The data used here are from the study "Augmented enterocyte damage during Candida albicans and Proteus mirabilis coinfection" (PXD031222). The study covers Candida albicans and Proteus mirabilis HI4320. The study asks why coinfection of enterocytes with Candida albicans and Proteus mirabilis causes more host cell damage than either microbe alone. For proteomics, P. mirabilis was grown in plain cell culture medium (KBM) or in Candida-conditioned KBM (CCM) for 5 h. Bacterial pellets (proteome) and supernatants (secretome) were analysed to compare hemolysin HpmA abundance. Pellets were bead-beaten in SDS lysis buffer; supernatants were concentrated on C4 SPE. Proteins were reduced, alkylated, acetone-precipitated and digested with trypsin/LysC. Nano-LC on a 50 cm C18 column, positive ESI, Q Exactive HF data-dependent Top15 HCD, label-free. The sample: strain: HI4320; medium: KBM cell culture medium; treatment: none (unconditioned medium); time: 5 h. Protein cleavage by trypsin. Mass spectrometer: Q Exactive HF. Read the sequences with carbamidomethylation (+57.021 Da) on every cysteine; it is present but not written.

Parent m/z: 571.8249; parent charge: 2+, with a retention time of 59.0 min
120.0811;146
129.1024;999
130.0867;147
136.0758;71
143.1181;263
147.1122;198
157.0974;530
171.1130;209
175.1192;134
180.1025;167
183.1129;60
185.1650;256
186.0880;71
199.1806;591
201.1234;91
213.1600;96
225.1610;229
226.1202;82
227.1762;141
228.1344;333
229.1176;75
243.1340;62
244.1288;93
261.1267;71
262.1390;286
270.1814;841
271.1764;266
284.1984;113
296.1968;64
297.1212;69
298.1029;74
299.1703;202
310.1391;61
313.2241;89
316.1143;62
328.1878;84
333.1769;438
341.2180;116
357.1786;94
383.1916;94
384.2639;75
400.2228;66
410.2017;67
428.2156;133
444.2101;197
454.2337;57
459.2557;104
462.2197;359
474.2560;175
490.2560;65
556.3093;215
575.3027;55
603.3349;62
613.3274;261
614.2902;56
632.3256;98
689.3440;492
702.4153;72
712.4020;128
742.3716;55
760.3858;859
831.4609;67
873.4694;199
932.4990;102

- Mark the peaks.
  y1 147.1122, y2 262.1390, y3 333.1769, y4 462.2197, y5 575.3027, y6 632.3256, y7 689.3440, y8 760.3858, y9 873.4694, b2 157.0974, b3 270.1814, y1-17 130.0867, y2-18 244.1288, y4-18 444.2101, y8-18 742.3716, a2 129.1024, int(GI-28) 143.1181, int(GI) 171.1130, int(VL-28) 185.1650, int(AGG) 186.0880, int(LI-28) 199.1806, int(VL) 213.1600, int(LI) 227.1762, int(GGI) 228.1344, int(IE) 243.1340, int(EAD-18) 298.1029, int(IAGG) 299.1703, int(EAD) 316.1143, int(GGIE) 357.1786

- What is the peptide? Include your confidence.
  GVLIAGGIEADK
Confidence: almost certain

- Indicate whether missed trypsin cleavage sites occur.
  Missed sites: 0.

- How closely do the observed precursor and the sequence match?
  Error +0.8 ppm vs. calculated m/z 571.8244.